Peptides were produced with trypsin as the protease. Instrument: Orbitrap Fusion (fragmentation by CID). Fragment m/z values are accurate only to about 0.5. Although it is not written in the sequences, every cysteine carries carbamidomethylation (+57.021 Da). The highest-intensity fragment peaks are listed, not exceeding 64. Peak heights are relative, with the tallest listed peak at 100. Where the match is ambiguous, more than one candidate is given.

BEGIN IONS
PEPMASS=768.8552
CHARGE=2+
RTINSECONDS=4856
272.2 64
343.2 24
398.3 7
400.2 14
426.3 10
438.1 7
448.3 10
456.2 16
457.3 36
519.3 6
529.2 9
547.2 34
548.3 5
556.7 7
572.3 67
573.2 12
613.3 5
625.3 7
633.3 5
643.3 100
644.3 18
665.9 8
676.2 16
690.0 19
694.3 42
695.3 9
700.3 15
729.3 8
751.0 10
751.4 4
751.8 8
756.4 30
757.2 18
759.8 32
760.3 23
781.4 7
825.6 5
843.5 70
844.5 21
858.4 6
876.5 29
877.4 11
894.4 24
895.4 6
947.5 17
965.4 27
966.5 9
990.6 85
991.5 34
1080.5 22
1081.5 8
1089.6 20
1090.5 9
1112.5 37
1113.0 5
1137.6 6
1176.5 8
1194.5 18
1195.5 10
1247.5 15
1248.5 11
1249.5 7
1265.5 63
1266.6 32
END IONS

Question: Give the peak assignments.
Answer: y2 (272.2), y3 (343.2), y4 (400.2), b4 (448.3), y5 (457.3), a5 (519.3), b5-H2O (529.2), b5 (547.2), b5 M+1 (548.3), y6 (572.3), y6 M+1 (573.2), y7 (643.3), y7 M+1 (644.3), b6-H2O (676.2), y13^2 (690.0), b6 (694.3), b6 M+1 (695.3), y8 (756.4), y8 M+1 (757.2), p-H2O^2 (759.8), b7 (781.4), y9-H2O (825.6), y9 (843.5), y9 M+1 (844.5), b8-H2O (876.5), b8-H2O M+1 (877.4), b8 (894.4), b8 M+1 (895.4), b9-H2O (947.5), b9 (965.4), b9 M+1 (966.5), y10 (990.6), y10 M+1 (991.5), b10 (1080.5), b10 M+1 (1081.5), y11 (1089.6), y11 M+1 (1090.5), b11 (1137.6), b12-H2O (1176.5), b12 (1194.5), b12 M+1 (1195.5), b13-H2O (1247.5), b13-H2O M+1 (1248.5), b13 (1265.5), b13 M+1 (1266.6)

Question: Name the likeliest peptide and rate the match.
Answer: SAECVFSLADGGAPR
How sure: very strong, 99%
Next best: none

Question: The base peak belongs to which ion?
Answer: Peak m/z 643.3 -> y7: the last 7 residues (ADGGAPR), charge 1+.

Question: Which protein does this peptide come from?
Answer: Saccharopine dehydrogenase NADP binding domain-containing protein (AB1Y20_022617, A0AB34JK19), residues 167 to 181.

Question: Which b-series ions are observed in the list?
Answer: b4, b5, b6, b7, b8, b9, b10, b11, b12 and b13.

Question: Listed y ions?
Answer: y2, y3, y4, y5, y6, y7, y8, y9, y10, y11 and y13.